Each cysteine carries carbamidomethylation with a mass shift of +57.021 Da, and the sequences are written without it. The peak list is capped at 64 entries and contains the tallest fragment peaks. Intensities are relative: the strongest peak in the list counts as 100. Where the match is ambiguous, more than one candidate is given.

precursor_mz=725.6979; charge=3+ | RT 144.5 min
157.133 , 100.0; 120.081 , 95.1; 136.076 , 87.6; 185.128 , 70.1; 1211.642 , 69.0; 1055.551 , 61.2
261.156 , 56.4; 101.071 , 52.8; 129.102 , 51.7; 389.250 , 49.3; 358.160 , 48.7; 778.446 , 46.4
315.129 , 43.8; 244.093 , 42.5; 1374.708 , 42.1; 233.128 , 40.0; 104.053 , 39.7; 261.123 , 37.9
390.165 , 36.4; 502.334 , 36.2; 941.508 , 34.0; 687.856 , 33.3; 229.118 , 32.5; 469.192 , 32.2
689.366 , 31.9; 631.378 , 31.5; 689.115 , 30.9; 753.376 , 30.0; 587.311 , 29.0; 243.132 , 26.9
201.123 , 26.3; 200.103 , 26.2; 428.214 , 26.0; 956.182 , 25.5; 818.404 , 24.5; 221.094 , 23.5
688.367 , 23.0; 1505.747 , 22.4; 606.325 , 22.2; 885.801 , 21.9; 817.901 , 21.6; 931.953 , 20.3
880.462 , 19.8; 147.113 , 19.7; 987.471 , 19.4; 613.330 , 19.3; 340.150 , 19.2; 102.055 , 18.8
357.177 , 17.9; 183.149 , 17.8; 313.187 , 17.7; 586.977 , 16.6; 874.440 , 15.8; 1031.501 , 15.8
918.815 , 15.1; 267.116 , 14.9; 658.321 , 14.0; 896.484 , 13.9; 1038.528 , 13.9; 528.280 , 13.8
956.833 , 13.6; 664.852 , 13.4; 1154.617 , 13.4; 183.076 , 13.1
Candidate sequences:
* IAQDLEMYGVNYFEIKNK, high
Calculated mass: 2174.0718 Da | Error: +0.0 ppm | Explained intensity: 76% | Cleavages seen: 17 of 17 | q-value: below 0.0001 | Protein match: Radixin (RDX, P35241) | Residues: 194-211 | Organism: Homo sapiens
Annotation: 147.113: y1, 261.156: y2, 389.250: y3, 502.334: y4, 631.378: y5, 778.446: y6, 941.508: y7, 1055.551: y8, 528.280: y8++, 1154.617: y9, 1211.642: y10, 606.325: y10++, 1374.708: y11, 687.856: y11++, 1505.747: y12, 753.376: y12++, 817.901: y13++, 874.440: y14++, 931.953: y15++, 1031.501: y17++, 185.128: b2, 313.187: b3, 428.214: b4, 129.102: y1-H2O, 1038.528: y8-NH3, 987.471: y16-NH3++, 157.133: a2, 200.103: internal-AQ, 201.123: internal-DL-CO, 229.118: internal-DL, 243.132: internal-LE, 244.093: internal-QD, 315.129: internal-AQD, 340.150: internal-DLE-H2O, 357.177: internal-QDL, 358.160: internal-DLE, 101.071: Q immonium, 102.055: E immonium, 104.053: M immonium, 120.081: F immonium, 136.076: Y immonium, 818.404: y13++ isotope

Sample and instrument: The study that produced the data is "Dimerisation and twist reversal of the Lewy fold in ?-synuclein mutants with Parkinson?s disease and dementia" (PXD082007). Sampled organism(s): Homo sapiens. The sample: material: brain; extract: sarkosyl-insoluble fraction; clinical group: Parkinson's disease; method: label-free LC-MS/MS, Q Exactive Plus. The protease used was trypsin. Fragmented using HCD.